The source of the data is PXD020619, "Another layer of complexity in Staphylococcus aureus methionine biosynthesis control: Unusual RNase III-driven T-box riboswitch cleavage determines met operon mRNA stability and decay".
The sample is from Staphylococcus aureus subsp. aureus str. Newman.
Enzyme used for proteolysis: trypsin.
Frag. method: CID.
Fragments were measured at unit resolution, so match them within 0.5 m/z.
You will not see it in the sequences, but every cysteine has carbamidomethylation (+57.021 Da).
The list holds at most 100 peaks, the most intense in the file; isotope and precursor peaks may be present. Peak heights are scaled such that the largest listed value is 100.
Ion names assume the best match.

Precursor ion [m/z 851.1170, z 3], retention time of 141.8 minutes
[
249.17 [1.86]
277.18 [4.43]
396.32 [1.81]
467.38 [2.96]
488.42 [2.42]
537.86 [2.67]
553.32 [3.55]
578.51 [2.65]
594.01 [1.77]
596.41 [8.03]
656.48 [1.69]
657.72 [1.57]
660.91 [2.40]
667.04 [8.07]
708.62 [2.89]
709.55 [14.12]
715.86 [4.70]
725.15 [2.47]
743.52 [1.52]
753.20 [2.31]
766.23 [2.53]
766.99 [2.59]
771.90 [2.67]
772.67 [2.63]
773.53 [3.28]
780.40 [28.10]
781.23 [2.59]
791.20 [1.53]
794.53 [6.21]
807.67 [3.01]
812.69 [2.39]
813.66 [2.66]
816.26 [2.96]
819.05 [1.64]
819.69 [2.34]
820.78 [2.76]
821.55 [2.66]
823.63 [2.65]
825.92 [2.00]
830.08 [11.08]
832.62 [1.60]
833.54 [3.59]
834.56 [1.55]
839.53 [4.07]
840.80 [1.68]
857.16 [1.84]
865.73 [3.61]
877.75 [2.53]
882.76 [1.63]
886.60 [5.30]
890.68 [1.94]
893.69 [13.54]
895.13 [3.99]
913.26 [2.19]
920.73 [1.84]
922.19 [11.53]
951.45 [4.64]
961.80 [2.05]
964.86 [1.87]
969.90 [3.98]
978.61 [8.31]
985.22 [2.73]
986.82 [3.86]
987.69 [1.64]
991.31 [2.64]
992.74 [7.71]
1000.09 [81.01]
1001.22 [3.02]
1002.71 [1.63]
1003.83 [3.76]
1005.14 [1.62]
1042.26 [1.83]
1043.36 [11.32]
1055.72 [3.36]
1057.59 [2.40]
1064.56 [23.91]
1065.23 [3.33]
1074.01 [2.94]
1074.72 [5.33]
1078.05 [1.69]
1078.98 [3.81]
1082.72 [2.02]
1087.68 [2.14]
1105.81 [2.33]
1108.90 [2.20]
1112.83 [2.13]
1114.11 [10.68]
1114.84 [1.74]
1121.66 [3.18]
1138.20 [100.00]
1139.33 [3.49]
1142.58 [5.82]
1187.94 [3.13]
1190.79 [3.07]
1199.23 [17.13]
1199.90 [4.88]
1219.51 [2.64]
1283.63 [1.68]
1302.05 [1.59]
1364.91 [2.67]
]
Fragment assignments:
- y13++, 780.40
- y15++, 895.13
- y17++, 1000.09
- y17+++, 667.04
- y18++, 1064.56
- y19++, 1138.20
- b2, 277.18
- b4, 553.32
- b20++, 1199.23
Putative peptide: LYFEPLTEEDVMNIINLEK(+8)PK(+8) (0.99)
PTMs: a heavy SILAC label on K19 and a heavy SILAC label on K21 | Error: +1.2 ppm | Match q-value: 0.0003 | Protein match: Carbamoyl phosphate synthase large chain (carB, A6QGA4) | Protein positions: 608-628